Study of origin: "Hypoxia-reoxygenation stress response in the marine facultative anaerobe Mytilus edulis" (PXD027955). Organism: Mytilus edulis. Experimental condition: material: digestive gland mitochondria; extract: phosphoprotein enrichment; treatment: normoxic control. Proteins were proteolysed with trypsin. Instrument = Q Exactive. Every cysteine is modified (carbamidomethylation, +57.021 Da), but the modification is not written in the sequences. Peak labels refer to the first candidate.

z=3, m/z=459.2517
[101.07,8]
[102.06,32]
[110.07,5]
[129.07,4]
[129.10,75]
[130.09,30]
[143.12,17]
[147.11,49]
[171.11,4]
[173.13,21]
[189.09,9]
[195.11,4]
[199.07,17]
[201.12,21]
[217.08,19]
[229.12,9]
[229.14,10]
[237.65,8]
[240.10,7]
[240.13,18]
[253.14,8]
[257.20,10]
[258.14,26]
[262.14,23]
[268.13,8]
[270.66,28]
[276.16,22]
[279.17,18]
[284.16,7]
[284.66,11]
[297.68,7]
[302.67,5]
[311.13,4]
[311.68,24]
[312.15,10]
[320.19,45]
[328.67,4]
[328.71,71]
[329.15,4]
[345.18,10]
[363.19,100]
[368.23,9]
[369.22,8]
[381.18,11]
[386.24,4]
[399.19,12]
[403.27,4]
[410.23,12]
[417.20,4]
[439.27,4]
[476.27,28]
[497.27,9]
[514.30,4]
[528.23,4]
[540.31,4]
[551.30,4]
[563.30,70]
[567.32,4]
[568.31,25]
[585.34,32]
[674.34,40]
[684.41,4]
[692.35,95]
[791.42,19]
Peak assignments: y1 147.11 | y2 276.16 | y3 363.19 | y4 476.27 | y5 563.30 | y6 692.35 | y7 791.42 | b2 257.20 | b2²⁺ 129.10 | b3 386.24 | b4 514.30 | b5 585.34 | b6 684.41 | y1-NH3 130.09 | y2-H2O 258.14 | y3-H2O 345.18 | y6-H2O 674.34 | b3-H2O 368.23 | b4-NH3 497.27 | b5-H2O 567.32 | b5-NH3 568.31 | b5-NH3²⁺ 284.66 | internal AV-CO 143.12 | internal AV 171.11 | internal SI-CO 173.13 | internal ES-CO 189.09 | internal ES-H2O 199.07 | internal SI 201.12 | internal ES 217.08 | internal VE 229.12 | internal EQA-H2O 311.13 | internal EQA 329.15 | internal ESIS 417.20 | immonium Q 101.07 | immonium E 102.06
What it could be: {"KKEQAVESISEK": "99%"}
PTMs: none
Molecular formula: C58H102N16O22
Calculated monoisotopic mass: 1374.7355 Da
Cleavages seen: 10 of 11
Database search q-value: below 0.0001
Protein: Uncharacterized protein (MEDL_9578, A0A8S3QH57)
Taxon: Mytilus edulis